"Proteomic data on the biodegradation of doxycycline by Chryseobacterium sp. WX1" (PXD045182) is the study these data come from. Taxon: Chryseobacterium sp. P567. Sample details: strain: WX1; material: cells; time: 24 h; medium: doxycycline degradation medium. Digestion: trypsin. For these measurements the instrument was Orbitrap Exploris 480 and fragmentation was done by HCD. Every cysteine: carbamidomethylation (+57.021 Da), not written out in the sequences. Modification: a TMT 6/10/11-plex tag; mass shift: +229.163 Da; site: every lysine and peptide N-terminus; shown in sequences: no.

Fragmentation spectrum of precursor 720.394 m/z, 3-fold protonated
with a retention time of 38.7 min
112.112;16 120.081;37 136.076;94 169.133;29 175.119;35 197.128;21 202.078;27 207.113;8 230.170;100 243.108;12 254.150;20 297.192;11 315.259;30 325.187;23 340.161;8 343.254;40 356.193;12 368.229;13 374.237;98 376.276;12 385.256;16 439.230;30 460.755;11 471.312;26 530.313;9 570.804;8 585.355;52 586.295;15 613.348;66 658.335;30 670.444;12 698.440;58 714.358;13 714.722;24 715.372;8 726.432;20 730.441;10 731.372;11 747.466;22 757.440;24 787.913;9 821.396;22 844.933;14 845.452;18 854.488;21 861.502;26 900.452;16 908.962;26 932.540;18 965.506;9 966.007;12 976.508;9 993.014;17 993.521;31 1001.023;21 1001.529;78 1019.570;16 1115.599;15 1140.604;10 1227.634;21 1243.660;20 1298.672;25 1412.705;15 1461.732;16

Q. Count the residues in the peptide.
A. 14 residues.

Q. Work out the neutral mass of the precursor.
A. In daltons, 2158.160, from (m/z − 1.00728) × 3.

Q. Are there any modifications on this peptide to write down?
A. No, none to report.

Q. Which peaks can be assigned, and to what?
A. [(120.08, "immonium F"), (136.08, "immonium Y"), (175.12, "y1"), (230.17, "cleaved tag"), (243.11, "internal-QN"), (315.26, "a1"), (343.25, "b1"), (356.19, "internal-QNL"), (374.24, "y4²⁺"), (471.31, "b2"), (570.80, "y7²⁺"), (585.36, "b3"), (670.44, "a4"), (698.44, "b4"), (714.72, "p-NH3³⁺"), (730.44, "y4-NH3"), (731.37, "y10²⁺"), (747.47, "y4"), (787.91, "y11²⁺"), (844.93, "y12²⁺"), (861.50, "b5"), (900.45, "y13-NH3²⁺"), (908.96, "y13²⁺"), (932.54, "b6"), (976.51, "y6-NH3"), (1019.57, "b7"), (1140.60, "y7"), (1227.63, "y8"), (1298.67, "y9"), (1412.71, "b10"), (1461.73, "y10")]

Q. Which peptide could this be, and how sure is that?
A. IQNLYASFMDTNKR
Estimated confidence: secure

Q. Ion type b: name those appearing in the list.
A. b1, b2, b3, b4, b5, b6, b7 and b10.

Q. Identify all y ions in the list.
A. y1, y4, y7, y8, y9, y10, y11, y12 and y13.